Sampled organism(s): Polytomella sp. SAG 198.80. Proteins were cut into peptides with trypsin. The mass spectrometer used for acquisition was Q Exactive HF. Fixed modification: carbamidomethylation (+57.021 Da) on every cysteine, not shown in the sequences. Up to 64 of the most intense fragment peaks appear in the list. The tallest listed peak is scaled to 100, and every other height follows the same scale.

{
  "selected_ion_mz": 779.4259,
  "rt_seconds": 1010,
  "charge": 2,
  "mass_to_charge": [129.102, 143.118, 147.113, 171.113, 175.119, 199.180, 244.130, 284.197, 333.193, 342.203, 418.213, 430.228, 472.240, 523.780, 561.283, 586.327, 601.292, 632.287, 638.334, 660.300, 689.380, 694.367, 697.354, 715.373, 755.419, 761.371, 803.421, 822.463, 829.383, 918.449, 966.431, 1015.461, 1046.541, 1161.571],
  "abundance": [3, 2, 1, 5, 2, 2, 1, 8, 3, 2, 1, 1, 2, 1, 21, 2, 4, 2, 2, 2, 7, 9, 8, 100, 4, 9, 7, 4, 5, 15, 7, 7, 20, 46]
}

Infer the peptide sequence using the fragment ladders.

The 2+ precursor ion, m/z 779.4259, has neutral mass 1556.837 Da.

Beginning at water plus a proton (19.018), read the y ions from the C-terminus:
y1 147.113: +128.095 = K
y2 333.193: +186.080 = W
y4 561.283: +228.090 = a gap (could be M + P, or N + N, in either order)
y5 689.380: +128.097 = K
y6 803.421: +114.041 = N
y7 918.449: +115.028 = D
y8 1046.541: +128.092 = K
y9 1161.571: +115.030 = D
MH+ - last y ion: 396.27 = a stretch of undetermined residues

b series, read from the N-terminus, starting from a proton (1.007):
b2 171.113: +170.106 = a gap (could be A + V, or G + L/I, in either order)
b3 284.197: +113.084 = L/I
b(n) 755.419: +471.222 = a stretch of undetermined residues

Across the two ladders, b 284.197 to the complement of y 1161.571: 113.08 = L/I

These steps get as far as [170.106]LLDKDNK[228.090]WK, leaving the gaps open. L stands for leucine or isoleucine, which have the same mass.

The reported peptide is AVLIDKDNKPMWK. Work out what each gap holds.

AV accounts for the 170.106 gap (calc. 170.106).
PM accounts for the 228.090 gap (calc. 228.093).
Calculated mass 1556.838 Da; observed 1556.837 Da.

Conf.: 99%
Peak labels: y1-H2O 129.102, a2 143.118, y1 147.113, b2 171.113, int(DK) 244.130, b3 284.197, y2 333.193, int(LID) 342.203, int(IDKD) 472.240, y8^2 523.780, y4 561.283, y5 689.380, y11^2 694.367, b7 755.419, y6 803.421, y7 918.449, y8 1046.541, y9 1161.571